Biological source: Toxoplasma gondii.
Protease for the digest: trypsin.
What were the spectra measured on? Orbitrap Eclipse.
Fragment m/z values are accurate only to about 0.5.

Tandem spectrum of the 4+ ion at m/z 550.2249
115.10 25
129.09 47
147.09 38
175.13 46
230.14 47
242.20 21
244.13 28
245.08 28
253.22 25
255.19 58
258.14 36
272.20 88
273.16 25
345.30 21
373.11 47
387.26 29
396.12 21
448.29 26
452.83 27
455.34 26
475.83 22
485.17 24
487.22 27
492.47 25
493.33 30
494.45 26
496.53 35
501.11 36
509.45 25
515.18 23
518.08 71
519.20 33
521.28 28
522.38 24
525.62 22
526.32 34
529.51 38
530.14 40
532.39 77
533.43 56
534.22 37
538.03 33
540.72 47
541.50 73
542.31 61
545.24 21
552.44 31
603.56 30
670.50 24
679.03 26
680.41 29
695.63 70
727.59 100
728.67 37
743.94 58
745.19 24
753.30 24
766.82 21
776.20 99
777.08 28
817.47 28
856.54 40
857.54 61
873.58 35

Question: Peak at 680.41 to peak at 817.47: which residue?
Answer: With a residue mass of 137.06, histidine (H) matches the gap of 137.06.

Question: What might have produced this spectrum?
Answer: ENM[Oxidation]PC[Carbamidomethyl]PPC[Carbamidomethyl]EHLHEQM[Oxidation]EK (firm, 99%)

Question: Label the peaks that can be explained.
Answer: 147.09 -> y1, 680.41 -> y5, 817.47 -> y6, 679.03 -> y10^2, 727.59 -> y11^2, 776.20 -> y12^2, 603.56 -> y14^3, 244.13 -> b2, 745.19 -> b6, 129.09 -> y1-18

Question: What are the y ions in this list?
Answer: y1, y5, y6, y10, y11, y12 and y14.